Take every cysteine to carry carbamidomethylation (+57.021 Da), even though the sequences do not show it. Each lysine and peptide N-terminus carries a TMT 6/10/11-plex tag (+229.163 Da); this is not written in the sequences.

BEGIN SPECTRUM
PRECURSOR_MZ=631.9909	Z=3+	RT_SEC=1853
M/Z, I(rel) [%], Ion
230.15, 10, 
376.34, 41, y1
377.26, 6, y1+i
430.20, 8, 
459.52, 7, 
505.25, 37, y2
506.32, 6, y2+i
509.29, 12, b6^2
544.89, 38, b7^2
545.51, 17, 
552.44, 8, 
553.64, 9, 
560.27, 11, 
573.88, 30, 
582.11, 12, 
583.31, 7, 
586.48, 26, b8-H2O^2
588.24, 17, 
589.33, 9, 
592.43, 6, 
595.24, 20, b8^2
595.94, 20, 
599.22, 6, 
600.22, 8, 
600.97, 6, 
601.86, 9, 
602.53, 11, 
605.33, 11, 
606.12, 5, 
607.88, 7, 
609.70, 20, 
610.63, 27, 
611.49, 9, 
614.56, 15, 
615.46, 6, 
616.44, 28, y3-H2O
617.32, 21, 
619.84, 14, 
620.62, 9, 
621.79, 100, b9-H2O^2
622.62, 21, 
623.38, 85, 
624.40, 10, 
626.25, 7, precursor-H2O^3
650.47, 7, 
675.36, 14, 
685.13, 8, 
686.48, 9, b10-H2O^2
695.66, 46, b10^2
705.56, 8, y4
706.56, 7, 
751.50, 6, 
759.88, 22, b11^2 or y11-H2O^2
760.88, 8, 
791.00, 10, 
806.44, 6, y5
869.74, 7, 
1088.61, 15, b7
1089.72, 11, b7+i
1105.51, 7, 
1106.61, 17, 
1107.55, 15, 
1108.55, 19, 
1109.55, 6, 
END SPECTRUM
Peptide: QLQECEATAEEK - 99%
Chemical formula: C73[13C]8H134N18[15N]2O29S
Calculated mass: 1892.9555 Da
Precursor error: -2.5 ppm
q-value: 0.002
Protein match: Mitotic spindle assembly checkpoint protein MAD1 (Mad1l1, Q9WTX8)
Protein's organism: Mus musculus
Residues the ladder does not order: Q1-E6, A9-E10

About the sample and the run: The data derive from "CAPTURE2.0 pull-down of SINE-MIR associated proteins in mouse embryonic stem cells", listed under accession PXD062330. The biological source of the sample is Mus musculus. The enzyme used for digestion was trypsin. For these measurements the instrument was Orbitrap Eclipse and fragmentation was done by CID. Fragment masses are of low resolution, good to about 0.5 m/z.